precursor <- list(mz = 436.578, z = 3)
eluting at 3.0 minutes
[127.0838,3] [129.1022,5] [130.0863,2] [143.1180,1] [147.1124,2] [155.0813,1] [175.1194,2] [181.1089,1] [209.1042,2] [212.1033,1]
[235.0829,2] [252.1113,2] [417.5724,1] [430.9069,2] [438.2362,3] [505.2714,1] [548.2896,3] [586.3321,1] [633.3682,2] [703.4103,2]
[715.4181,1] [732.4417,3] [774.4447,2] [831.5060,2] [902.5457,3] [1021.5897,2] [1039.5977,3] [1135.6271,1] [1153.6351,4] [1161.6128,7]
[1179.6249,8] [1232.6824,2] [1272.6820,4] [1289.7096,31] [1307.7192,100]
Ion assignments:
m/z 129.10: y1-H2O
m/z 130.09: y1-NH3
m/z 147.11: y1
m/z 155.08: b2
m/z 417.57: y11³⁺
m/z 430.91: parent-NH3³⁺
m/z 633.37: y5
m/z 715.42: y6-NH3
m/z 732.44: y6
m/z 831.51: y7
m/z 902.55: y8
m/z 1021.59: y9-H2O
m/z 1039.60: y9
m/z 1135.63: y10-H2O
m/z 1153.64: y10
m/z 1161.61: b11
m/z 1232.68: y11-H2O
m/z 1307.72: parent
Candidate: GPNHAVVSRKDK
Confidence: firm
Modifications: none
Formula: C55H94N20O17
Bonds covered: 8 of 11
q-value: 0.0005
Protein: Serotransferrin (TF, Q29443)
Protein positions: 608-619
Order not fixed by the main ion series: S8-D11

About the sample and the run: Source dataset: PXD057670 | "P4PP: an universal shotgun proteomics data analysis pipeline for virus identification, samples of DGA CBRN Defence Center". The sample: strain: Vero; material: cell culture supernatant; extract: SP3 bead-based trypsin digest. Enzymatic digestion was performed using trypsin. Note that the instrument was Q Exactive.